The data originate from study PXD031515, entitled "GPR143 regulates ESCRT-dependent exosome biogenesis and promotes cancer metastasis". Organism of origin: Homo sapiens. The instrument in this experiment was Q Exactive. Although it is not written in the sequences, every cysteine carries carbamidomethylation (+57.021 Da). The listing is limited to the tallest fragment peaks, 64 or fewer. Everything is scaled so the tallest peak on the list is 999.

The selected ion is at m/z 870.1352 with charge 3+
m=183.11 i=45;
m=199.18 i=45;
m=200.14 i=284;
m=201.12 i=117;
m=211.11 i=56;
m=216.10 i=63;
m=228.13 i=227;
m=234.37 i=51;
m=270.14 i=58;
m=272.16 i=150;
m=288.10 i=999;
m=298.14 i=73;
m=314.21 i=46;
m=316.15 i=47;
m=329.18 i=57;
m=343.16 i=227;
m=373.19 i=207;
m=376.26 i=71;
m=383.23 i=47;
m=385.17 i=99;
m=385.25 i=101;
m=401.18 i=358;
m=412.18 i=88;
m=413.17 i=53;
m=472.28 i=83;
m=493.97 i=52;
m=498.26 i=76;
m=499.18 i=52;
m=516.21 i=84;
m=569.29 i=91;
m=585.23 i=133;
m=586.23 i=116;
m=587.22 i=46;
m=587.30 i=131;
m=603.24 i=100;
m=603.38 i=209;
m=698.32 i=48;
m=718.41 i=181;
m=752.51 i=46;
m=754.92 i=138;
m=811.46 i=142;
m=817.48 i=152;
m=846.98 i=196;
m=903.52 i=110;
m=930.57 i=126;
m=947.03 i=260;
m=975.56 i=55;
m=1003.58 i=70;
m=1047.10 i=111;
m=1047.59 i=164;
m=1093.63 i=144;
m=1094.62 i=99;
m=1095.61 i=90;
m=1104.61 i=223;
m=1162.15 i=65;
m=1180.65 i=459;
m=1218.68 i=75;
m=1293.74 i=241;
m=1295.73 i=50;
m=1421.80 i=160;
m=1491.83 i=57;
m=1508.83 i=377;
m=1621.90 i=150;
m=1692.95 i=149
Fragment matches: y3+ +TKK (376.26); y5+ +NL (603.38); y6+ +D (718.41); y7+ +V (817.48); y8+ +L (930.57); y9+ +Y (1093.63); y10+ +S (1180.65); y11+ +I (1293.74); y12+ +Q (1421.80); y13+ +S (1508.83); y13++ (754.92); y14+ +L (1621.90); y14++ (811.46); y15+ +A (1692.95); y15++ (846.98); y16++ +L (903.52); y17++ +S (947.03); y18++ +L (1003.58); y19++ +S (1047.10); y20++ +D (1104.61); b2+ +(+42.01)-MN (288.10); b3+ +L (401.18); b4+ +D (516.21); b5+ +S (603.24); y13-NH3+ (1491.83); y20-H2O++ (1095.61); b4-NH3+ (499.18); b5-H2O+ (585.23); b5-NH3+ (586.23); b6-H2O+ (698.32); a3+ (373.19); internal SL-H2O (183.11); internal NL-CO (200.14); internal SL (201.12); internal SQ (216.10); internal NL (228.13); internal SLA (272.16); internal LDS-H2O (298.14); internal LSL (314.21); internal LDS (316.15); internal LSQ (329.18); internal NLD (343.16); internal LSLA (385.25); b5-NH3+ 13C (587.22); y19++ 13C (1047.59); y9+ 13C (1094.62)
Putative peptide: (+42.01)-MNLDSLSLALSQISYLVDNLTKK, probability 0.99
Modified residues: acetylation on the N-terminus | Error: +0.3 ppm | Share of listed intensity explained: 86% | Protein's organism: Homo sapiens | Order taken from the database: M1-N2, N19-L20, T21-K23